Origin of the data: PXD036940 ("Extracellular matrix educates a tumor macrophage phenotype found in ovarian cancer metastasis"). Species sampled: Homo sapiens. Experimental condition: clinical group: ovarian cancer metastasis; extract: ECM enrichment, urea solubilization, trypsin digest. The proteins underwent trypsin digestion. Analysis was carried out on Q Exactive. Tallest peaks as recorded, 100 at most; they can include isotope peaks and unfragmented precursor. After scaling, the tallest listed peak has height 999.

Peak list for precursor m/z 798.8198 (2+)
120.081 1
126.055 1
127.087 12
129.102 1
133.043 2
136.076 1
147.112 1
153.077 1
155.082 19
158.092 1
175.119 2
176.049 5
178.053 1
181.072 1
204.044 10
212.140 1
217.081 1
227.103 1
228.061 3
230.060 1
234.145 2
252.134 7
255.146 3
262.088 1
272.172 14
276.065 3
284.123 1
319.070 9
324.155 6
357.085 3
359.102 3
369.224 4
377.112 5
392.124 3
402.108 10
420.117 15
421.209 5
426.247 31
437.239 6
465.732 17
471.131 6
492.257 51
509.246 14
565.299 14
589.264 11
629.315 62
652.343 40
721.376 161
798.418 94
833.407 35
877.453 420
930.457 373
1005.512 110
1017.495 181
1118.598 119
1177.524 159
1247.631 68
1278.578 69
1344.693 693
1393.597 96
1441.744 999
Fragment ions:
- y1 +R, 175.119
- y2 +P, 272.172
- y4 +GY, 492.257
- y5 +H, 629.315
- y7 +GF, 833.407
- y8 +P, 930.457
- y8(2+), 465.732
- y9 +S, 1017.495
- y9(2+), 509.246
- y10 +C[Carbamidomethyl], 1177.524
- y10(2+), 589.264
- y11 +T, 1278.578
- y12 +D, 1393.597
- b1 +[Carbamyl]-C[Carbamidomethyl], 204.044
- b2 +D, 319.070
- b3 +T, 420.117
- y1-NH3, 158.092
- y2-NH3, 255.146
- b3-H2O, 402.108
- a1, 176.049
- a3, 392.124
- int(DTC[Carbamidomethyl]-H2O), 359.102
- int(DTC[Carbamidomethyl]), 377.112
- imm(F), 120.081
- imm(C(cam)), 133.043
- imm(Y), 136.076
Top candidate: [Carbamyl]-C[Carbamidomethyl]DTC[Carbamidomethyl]SPGFHGYPR 90%
Calculated monoisotopic mass: 1595.6245 Da
Precursor mass error: +0.3 ppm
Matched intensity: 29%
Backbone bonds with an ion: 10 of 12
From protein: Laminin subunit alpha-5 (LAMA5, O15230)
Taxon: Homo sapiens
Precursor neutral mass: 1595.625 Da
Stretches of unproven order: G7-F8, G10-Y11